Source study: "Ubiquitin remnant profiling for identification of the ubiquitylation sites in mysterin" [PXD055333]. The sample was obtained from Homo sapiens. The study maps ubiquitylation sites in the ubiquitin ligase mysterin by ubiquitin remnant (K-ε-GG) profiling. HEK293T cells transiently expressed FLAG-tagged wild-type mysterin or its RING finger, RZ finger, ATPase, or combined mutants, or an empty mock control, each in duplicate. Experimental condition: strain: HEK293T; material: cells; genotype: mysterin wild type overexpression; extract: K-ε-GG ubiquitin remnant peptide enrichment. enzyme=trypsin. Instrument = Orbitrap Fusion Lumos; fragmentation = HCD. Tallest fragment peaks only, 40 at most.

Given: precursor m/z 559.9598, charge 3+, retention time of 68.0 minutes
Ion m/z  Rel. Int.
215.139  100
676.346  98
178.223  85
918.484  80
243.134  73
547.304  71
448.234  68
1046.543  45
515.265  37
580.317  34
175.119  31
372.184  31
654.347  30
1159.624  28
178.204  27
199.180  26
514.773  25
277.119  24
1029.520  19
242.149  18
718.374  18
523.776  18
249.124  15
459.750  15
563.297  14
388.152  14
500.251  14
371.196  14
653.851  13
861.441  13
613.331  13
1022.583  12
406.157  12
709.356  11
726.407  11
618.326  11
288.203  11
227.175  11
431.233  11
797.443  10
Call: LEEFLQK[GG]EVC[Carbamidomethyl]LR
Reliability: 99%
Theoretical neutral mass: 1676.8556 Da
Matched intensity: 72%
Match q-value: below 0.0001
From protein: NEDD4-binding protein 1 (N4BP1, O75113)
Residues: 767-778
Stretches of unproven order: L1-E2
Marked peaks:
mz,ion
175.119,y1
215.139,a2
242.149,int. LQ
243.134,b2
249.124,int. EF-CO
277.119,int. EF
288.203,y2
448.234,y3
459.750,y6^2
500.251,int. QK[GG]E
514.773,y7-H2O^2
515.265,y7-NH3^2
523.776,y7^2
547.304,y4
580.317,y8^2
613.331,int. LQK[GG]E
653.851,y9^2
676.346,y5
718.374,y10^2
918.484,y6
1029.520,y7-NH3
1046.543,y7
1159.624,y8